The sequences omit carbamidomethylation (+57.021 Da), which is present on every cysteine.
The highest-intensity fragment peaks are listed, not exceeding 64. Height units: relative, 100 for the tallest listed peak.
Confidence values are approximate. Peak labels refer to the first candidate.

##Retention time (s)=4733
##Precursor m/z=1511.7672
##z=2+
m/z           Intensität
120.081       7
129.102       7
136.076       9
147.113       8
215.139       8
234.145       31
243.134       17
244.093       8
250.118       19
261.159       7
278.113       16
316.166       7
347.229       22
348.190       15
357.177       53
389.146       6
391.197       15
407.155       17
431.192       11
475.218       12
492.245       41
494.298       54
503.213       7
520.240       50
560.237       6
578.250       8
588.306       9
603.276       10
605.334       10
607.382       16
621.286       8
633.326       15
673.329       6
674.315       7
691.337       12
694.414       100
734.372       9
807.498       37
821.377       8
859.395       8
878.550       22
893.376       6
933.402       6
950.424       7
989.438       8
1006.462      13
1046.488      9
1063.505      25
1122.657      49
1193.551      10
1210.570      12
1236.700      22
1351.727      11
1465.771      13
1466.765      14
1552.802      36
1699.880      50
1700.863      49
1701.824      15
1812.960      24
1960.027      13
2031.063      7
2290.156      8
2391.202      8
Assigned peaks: 147.113 y1, 234.145 y2, 347.229 y3, 494.298 y4, 607.382 y5, 694.414 y6, 807.498 y7, 1122.657 y10, 1236.700 y11, 1351.727 y12, 1465.771 y13, 1552.802 y14, 1699.880 y15, 1812.960 y16, 1960.027 y17, 2031.063 y18, 243.134 b2, 357.177 b3, 520.240 b4, 633.326 b5, 734.372 b6, 1063.505 b10, 1210.570 b11, 129.102 y1-18, 503.213 b4-17, 1046.488 b10-17, 1193.551 b11-17, 215.139 a2, 492.245 a4, 605.334 a5, 244.093 int. EN, 250.118 int. NY-28, 261.159 int. FI, 278.113 int. NY, 316.166 int. PFA, 348.190 int. IFS, 389.146 int. ENY-18, 391.197 int. NYI, 407.155 int. ENY, 120.081 immonium F, 136.076 immonium Y, 1466.765 y13 isotope
Match: IENYITGSNAFIFSNDNPFAISIFLSK
Assignment confidence: confident, 99%
Precursor error: +2.5 ppm | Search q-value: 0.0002 | Measured neutral mass: 3021.520 Da | Stretches of unproven order: I1-E2, G7-N9, P18-A20

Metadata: Sample details: organism: Metallosphaera javensis and Candidatus Micrarchaeota ARM-1; material: whole cells; treatment: co-culture with symbiont ARM-1. The sample was digested using trypsin. Tandem mass spectra were obtained on Orbitrap Exploris 480 by means of HCD fragmentation.